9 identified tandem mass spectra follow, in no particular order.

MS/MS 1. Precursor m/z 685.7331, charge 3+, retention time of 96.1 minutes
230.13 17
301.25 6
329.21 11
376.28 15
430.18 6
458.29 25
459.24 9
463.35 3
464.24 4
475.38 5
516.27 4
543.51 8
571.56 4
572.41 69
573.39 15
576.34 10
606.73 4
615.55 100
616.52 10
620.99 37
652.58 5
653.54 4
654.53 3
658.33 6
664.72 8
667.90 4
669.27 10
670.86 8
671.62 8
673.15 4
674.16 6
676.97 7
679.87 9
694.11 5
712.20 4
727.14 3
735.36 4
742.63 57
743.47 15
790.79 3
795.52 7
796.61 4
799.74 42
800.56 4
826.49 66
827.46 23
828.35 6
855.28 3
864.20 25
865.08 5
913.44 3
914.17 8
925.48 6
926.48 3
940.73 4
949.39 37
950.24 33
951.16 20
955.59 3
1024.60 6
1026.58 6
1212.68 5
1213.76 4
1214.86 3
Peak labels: 301.25 is a1, 329.21 is b1, 376.28 is y1, 458.29 is b2, 459.24 is b2 13C, 463.35 is b7(2+), 475.38 is y2, 516.27 is y7(2+), 572.41 is y3, 573.39 is y3 13C, 576.34 is y14(3+), 615.55 is y9(2+), 679.87 is precursor-H2O(3+), 742.63 is b12(2+), 799.74 is y13(2+), 826.49 is b6, 827.46 is b6 13C, 864.20 is y14(2+), 925.48 is b7, 1024.60 is b8, 1212.68 is b10, 1213.76 is b10 13C
Possible sequences:
1) (tmt)-VEPVGDVVSTRDPVK(tmt) [very strong, 99%]
Formula: C85[13C]8H157N21[15N]2O28 | Error: -0.1 ppm | Protein's organism: Homo sapiens

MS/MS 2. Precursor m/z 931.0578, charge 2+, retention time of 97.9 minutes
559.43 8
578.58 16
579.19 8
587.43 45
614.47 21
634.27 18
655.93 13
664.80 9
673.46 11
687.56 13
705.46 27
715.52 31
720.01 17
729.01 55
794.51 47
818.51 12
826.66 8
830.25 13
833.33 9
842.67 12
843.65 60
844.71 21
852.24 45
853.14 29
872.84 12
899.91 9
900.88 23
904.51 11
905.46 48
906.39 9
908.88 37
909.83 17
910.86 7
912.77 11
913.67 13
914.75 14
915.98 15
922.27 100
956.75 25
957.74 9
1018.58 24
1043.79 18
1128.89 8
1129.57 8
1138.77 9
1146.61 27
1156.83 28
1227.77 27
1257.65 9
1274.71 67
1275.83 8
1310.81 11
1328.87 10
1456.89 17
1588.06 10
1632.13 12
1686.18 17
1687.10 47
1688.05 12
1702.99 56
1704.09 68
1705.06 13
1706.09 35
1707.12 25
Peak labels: 559.43 is a1, 579.19 is b6(2+), 587.43 is b1, 614.47 is b7(2+), 634.27 is y5, 687.56 is a2, 705.46 is y6, 715.52 is b2, 729.01 is b9(2+), 794.51 is b10(2+), 818.51 is y7, 826.66 is b3-NH3, 843.65 is b3, 844.71 is b3 13C, 905.46 is y8, 906.39 is y8 13C, 922.27 is precursor-H2O(2+), 956.75 is b4, 957.74 is b4 13C, 1018.58 is y9, 1043.79 is b5, 1128.89 is a6, 1138.77 is b6-H2O, 1146.61 is y10, 1156.83 is b6, 1227.77 is b7, 1257.65 is y11-NH3, 1274.71 is y11, 1275.83 is y11 13C, 1310.81 is b8-H2O, 1328.87 is b8, 1456.89 is b9, 1588.06 is b10, 1687.10 is b11, 1688.05 is b11 13C
Possible sequences:
1) (tmt)-K(tmt)QQISLATQMVR [very strong, 99%]
Formula: C75[13C]8H147N21[15N]2O22S | Error: -0.6 ppm | Protein's organism: Homo sapiens

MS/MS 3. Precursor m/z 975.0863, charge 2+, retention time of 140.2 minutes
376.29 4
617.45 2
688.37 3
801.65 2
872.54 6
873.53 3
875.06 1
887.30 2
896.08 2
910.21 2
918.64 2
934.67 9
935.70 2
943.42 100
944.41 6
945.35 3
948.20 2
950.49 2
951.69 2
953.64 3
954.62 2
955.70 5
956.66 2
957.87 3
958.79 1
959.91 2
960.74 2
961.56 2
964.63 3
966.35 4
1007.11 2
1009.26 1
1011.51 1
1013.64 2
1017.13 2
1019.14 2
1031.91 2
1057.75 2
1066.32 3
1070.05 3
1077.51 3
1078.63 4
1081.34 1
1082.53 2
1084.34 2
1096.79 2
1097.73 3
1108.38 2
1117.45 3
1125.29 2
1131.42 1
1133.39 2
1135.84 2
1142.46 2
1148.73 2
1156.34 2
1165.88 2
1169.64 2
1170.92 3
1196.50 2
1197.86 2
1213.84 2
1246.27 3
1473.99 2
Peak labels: 376.29 is y1, 688.37 is y4, 801.65 is y5, 872.54 is y6, 873.53 is y6 13C, 964.63 is b6, 1077.51 is b7, 1213.84 is y9
Possible sequences:
1) (tmt)-M(ox)VFINNIALAQIK(tmt) [strong, 90%]
Formula: C84[13C]8H155N19[15N]2O22S | Error: -0.3 ppm | Protein's organism: Homo sapiens

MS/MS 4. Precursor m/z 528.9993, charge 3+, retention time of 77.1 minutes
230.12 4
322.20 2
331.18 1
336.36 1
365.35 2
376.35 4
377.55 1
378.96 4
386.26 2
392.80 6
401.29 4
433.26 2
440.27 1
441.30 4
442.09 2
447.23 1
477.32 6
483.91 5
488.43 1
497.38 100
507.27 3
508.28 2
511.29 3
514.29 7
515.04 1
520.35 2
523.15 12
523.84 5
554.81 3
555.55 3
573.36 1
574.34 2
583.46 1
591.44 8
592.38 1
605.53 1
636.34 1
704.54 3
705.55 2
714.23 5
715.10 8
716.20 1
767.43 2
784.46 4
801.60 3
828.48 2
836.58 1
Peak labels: 376.35 is y1, 377.55 is y1 13C, 386.26 is b1, 401.29 is y5(2+), 441.30 is b6(2+), 477.32 is y2, 497.38 is b7(2+), 523.15 is precursor-H2O(3+), 554.81 is b8(2+), 591.44 is y3, 592.38 is y3 13C, 704.54 is y4, 705.55 is y4 13C, 784.46 is b5, 801.60 is y5
Possible sequences:
1) (tmt)-RPTSLPLNTK(tmt) [very strong, 99%]
Formula: C65[13C]8H127N17[15N]2O19 | Error: -0.3 ppm | Protein's organism: Homo sapiens

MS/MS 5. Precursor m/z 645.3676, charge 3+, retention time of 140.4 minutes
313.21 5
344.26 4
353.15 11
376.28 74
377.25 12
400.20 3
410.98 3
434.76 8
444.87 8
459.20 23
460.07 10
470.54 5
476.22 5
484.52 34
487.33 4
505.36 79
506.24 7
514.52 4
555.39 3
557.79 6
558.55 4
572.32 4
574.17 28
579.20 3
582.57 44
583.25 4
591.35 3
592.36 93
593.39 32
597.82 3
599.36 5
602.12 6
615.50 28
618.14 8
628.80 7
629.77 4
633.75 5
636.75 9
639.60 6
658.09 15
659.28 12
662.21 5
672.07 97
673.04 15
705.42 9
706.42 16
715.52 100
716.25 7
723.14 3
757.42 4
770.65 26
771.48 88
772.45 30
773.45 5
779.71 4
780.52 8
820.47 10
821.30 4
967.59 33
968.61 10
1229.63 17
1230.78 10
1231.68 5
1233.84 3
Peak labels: 353.15 is y4(2+), 376.28 is y1, 377.25 is y1 13C, 400.20 is b2, 434.76 is b6(2+), 484.52 is y6(2+) or b7(2+), 487.33 is y2-H2O, 505.36 is y2, 506.24 is y2 13C, 557.79 is b8(2+), 582.57 is y8(2+), 592.36 is y3, 593.39 is y3 13C, 615.50 is b9(2+), 672.07 is b10(2+), 705.42 is y4, 706.42 is b11-H2O(2+), 715.52 is b11(2+), 771.48 is b5, 772.45 is b5 13C, 820.47 is y5, 821.30 is y5 13C, 967.59 is y6 or b7, 1229.63 is b9, 1230.78 is b9 13C
Possible sequences:
1) (tmt)-GLEEIPVFDISEK(tmt) [very strong, 99%]
Formula: C83[13C]8H146N16[15N]2O27 | Error: -0.2 ppm | Protein's organism: Homo sapiens

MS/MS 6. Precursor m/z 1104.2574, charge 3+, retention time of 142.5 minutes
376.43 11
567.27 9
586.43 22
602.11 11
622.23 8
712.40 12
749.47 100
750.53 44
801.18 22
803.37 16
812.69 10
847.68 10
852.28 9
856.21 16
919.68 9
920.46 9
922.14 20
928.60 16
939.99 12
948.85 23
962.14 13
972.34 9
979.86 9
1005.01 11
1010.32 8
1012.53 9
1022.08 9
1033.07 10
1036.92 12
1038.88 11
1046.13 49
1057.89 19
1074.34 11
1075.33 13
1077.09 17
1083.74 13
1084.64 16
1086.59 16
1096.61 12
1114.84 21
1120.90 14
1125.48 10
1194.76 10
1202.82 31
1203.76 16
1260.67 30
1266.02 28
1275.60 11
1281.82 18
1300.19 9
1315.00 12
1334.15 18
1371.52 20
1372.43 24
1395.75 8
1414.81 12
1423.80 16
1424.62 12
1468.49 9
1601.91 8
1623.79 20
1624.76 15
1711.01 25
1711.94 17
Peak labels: 376.43 is y1, 586.43 is b4, 602.11 is y9(2+), 749.47 is y4, 750.53 is y4 13C, 801.18 is y13(2+), 812.69 is b14(2+), 856.21 is b15(2+), 919.68 is y6, 928.60 is b8, 1046.13 is b19-H2O(2+), 1096.61 is b10-NH3, 1202.82 is y9, 1203.76 is y9 13C, 1260.67 is b11, 1281.82 is b24(2+), 1315.00 is y23(2+), 1395.75 is a12, 1423.80 is b12, 1424.62 is b12 13C, 1468.49 is b27(2+), 1623.79 is b14, 1624.76 is b14 13C, 1711.01 is b15, 1711.94 is b15 13C
Possible sequences:
1) (tmt)-TPASPSSANAFYSLSPSTLVPSGLPEFK(tmt) [strong, 90%]
Formula: C146[13C]8H238N32[15N]2O46 | Error: -1.1 ppm | Protein's organism: Homo sapiens

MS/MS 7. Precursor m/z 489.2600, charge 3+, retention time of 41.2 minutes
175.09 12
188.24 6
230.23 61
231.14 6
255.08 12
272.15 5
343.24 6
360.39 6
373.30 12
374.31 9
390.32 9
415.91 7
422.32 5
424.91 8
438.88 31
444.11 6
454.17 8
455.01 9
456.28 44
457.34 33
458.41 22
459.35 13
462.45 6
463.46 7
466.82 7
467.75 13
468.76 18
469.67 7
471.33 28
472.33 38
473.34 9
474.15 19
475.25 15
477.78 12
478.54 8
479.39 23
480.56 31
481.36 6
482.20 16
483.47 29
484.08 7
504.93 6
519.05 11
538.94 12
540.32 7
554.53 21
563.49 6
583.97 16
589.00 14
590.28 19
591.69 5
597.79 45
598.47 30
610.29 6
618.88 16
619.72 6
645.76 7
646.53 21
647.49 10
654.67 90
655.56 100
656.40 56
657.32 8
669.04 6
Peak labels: 175.09 is y1, 272.15 is y2, 360.39 is y6(2+), 390.32 is b1, 438.88 is b3(2+), 483.47 is precursor-H2O(3+), 519.05 is b4(2+), 538.94 is y7(2+), 554.53 is b5(2+), 590.28 is y5, 597.79 is b6(2+), 646.53 is b7(2+)
Possible sequences:
1) (tmt)-C(cam)K(tmt)EC(cam)ASPR [very strong, 99%]
Formula: C54[13C]8H106N16[15N]2O18S2 | Error: -0.1 ppm | Protein's organism: Homo sapiens

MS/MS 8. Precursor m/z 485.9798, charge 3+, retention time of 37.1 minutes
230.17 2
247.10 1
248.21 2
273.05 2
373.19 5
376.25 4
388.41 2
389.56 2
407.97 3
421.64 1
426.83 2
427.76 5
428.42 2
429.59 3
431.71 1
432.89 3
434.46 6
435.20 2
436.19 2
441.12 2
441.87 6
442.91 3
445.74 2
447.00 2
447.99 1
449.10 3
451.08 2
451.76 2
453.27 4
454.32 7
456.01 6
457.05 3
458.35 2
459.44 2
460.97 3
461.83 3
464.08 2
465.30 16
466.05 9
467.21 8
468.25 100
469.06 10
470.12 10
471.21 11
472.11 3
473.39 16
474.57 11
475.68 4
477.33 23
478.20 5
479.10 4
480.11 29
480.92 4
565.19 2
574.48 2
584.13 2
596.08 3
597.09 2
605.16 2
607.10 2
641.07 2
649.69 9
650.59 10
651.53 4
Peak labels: 376.25 is y1, 473.39 is y2, 480.11 is precursor-H2O(3+)
Possible sequences:
1) (tmt)-K(tmt)ASHTPK(tmt) [strong, 90%]
Formula: C57[13C]12H117N14[15N]3O16 | Error: -0.1 ppm | Protein's organism: Homo sapiens

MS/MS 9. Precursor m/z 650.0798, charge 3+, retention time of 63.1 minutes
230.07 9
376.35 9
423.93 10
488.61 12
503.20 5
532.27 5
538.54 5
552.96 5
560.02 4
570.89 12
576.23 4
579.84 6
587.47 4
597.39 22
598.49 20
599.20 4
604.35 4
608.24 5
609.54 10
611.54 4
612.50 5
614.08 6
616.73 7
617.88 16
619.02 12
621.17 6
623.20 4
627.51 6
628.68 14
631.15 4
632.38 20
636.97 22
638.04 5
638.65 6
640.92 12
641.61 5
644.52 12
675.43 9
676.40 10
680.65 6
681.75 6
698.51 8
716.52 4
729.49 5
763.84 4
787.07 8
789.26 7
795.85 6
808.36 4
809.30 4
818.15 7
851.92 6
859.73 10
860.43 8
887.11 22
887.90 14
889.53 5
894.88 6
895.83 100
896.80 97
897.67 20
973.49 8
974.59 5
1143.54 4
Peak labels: 376.35 is y1, 423.93 is y3(2+), 488.61 is y4(2+), 552.96 is y5(2+), 587.47 is b1, 644.52 is precursor-H2O(3+), 698.51 is b2-H2O, 787.07 is b7(2+), 973.49 is b4, 974.59 is b4 13C
Possible sequences:
1) (tmt)-K(tmt)EQEELK(tmt)K(tmt) [strong, 90%]
Formula: C76[13C]16H158N16[15N]4O24 | Error: -0.0 ppm | Protein's organism: Homo sapiens

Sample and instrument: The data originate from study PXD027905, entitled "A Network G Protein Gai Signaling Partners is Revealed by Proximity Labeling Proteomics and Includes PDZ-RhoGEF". The analysed material came from Homo sapiens. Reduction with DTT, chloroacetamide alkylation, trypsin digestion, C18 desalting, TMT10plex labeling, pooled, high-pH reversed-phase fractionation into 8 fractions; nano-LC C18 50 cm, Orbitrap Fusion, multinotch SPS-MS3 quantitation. For digestion, trypsin was used. Fragmentation by CID; spectra measured on Orbitrap Fusion. Low-resolution MS/MS; allow 0.5 m/z on fragment masses.